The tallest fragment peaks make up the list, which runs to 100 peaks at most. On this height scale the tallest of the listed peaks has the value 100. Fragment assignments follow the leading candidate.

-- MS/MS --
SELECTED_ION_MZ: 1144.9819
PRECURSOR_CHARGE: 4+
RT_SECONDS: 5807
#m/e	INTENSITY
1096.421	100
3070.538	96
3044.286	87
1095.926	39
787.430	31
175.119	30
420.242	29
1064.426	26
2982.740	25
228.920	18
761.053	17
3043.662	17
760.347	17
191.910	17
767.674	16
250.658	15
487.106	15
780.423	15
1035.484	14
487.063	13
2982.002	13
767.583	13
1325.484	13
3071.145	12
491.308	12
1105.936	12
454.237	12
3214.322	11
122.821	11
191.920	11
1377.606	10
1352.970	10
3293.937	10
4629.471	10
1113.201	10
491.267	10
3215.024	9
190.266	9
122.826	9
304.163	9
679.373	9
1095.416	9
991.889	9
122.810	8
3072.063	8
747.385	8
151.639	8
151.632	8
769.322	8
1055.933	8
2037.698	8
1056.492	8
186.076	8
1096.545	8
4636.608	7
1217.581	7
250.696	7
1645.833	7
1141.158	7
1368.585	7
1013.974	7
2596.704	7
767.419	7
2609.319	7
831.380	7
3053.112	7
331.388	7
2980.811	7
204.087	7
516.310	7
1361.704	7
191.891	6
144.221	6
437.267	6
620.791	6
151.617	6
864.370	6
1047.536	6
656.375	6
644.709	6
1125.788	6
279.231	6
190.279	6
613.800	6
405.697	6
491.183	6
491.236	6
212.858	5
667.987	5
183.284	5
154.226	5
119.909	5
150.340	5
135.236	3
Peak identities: none made
Best hit: none found

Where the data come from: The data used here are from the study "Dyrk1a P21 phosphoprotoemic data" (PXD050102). The sample comes from Mus musculus. Whole brains snap-frozen, trypsin-digested, fractionated by solid-phase extraction; phosphopeptides enriched by site-specific antibody immunoaffinity (protein A beads); LC-MS/MS on Orbitrap Fusion. Recorded for this sample: material: whole brain; time: postnatal day 21; extract: phosphopeptide immunoaffinity enrichment. Digest: trypsin. Setup: Orbitrap Fusion, HCD.